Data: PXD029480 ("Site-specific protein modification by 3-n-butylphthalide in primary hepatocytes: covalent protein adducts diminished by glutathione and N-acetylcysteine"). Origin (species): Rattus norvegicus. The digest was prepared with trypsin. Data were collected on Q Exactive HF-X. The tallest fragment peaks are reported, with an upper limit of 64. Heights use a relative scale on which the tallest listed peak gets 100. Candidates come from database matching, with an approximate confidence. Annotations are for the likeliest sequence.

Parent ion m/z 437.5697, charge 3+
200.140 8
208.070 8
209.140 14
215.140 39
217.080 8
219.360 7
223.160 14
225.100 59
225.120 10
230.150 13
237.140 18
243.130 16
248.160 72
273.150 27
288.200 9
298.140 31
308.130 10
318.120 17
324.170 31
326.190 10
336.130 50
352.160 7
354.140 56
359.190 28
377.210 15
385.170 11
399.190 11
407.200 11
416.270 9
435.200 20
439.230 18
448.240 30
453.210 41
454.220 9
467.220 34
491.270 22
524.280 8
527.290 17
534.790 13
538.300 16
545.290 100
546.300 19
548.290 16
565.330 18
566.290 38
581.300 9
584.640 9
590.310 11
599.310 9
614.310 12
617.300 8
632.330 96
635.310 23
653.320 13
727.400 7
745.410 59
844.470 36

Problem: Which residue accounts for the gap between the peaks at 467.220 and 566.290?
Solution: The residue mass of valine (V) is 99.068, which matches the gap of 99.070.

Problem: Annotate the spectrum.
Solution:
248.160 → y2 +TK
377.210 → y3 +E
448.240 → y4 +A
545.290 → y5 +P
273.150 → y5²⁺
632.330 → y6 +S
745.410 → y7 +L
844.470 → y8 +V
491.270 → y9²⁺ +H
534.790 → y10²⁺ +S
599.310 → y11²⁺ +E
243.130 → b2 +IE
467.220 → b4 +SH
566.290 → b5 +V
230.150 → y2-H2O
359.190 → y3-H2O
527.290 → y5-H2O
614.310 → y6-H2O
727.400 → y7-H2O
590.310 → y11-H2O²⁺
225.120 → b2-H2O
548.290 → b5-H2O
215.140 → a2
439.230 → a4
538.300 → a5
217.080 → internal ES
225.100 → internal SH
298.140 → internal PAE
336.130 → internal ESH-H2O
354.140 → internal ESH
385.170 → internal SPAE
399.190 → internal PAET
453.210 → internal ESHV

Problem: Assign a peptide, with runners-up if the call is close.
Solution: IESHVLSPAETK
Match confidence: 0.99